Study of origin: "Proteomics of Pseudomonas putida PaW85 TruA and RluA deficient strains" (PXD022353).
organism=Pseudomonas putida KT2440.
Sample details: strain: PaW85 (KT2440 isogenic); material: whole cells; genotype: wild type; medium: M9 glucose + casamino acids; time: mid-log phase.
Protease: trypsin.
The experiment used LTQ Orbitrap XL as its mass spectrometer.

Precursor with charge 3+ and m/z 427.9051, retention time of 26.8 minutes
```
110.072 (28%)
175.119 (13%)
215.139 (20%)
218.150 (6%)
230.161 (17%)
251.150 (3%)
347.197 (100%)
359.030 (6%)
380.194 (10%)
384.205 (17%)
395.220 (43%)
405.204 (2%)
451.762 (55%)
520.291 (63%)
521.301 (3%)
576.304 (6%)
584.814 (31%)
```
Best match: IEHLSGGEKRR
How sure: confident, 99%
Chemical formula: C53H92N20O17 | Matched intensity: 92% | Bond coverage: 6 of 10 | Observed mass: 1280.693 Da | Residues whose order the peaks leave open: S5-E8, K9-R10
Assigned peaks:
```
110.072 (28%) (H immonium)
175.119 (13%) (y1)
215.139 (20%) (a2)
218.150 (6%) (unassigned)
230.161 (17%) (y3 2+)
251.150 (3%) (internal HL)
347.197 (100%) (y9 3+)
359.030 (6%) (unassigned)
380.194 (10%) (b3)
384.205 (17%) (unassigned)
395.220 (43%) (y7 2+)
405.204 (2%) (unassigned)
451.762 (55%) (y8 2+)
520.291 (63%) (y9 2+)
521.301 (3%) (unassigned)
576.304 (6%) (y10-NH3 2+)
584.814 (31%) (y10 2+)
```